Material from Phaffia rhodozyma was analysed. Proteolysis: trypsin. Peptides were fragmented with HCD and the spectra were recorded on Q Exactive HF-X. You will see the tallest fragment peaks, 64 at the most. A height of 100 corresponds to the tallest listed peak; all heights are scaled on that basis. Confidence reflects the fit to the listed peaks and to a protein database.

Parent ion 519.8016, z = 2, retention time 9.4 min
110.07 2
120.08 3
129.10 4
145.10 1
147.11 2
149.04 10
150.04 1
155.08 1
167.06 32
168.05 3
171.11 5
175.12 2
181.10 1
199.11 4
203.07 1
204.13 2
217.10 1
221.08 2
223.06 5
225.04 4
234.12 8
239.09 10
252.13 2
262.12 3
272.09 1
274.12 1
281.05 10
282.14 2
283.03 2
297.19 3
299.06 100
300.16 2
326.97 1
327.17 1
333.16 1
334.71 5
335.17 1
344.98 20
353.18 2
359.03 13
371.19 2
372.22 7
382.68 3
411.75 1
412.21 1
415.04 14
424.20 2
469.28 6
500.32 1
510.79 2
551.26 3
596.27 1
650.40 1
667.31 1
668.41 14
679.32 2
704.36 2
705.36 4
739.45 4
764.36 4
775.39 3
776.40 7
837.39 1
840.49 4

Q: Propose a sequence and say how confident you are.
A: TPTAPAKPAGK
Match confidence: 0.99
Not ruled out: none found

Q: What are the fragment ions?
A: y7 668.41; y4 372.22; y10++ 469.28; a2 171.11; y7++ 334.71; y9 840.49; b2 199.11; y8 739.45; y1-H2O 129.10; b4 371.19; b4-H2O 353.18; y1 147.11; b3-H2O 282.14; y2 204.13; b3 300.16; parent-H2O++ 510.79; y9-H2O++ 411.75; b2-H2O 181.10; y5 500.32

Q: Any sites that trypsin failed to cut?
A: No.

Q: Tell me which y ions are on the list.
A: y1, y2, y4, y5, y7, y8, y9 and y10.

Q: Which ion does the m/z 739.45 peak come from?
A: The peak at m/z 739.45 is the ion y8, which here means the last 8 residues (APAKPAGK), charge 1+.

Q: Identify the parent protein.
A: Uncharacterized protein (A0A0F7SWK6), residues 4 to 14.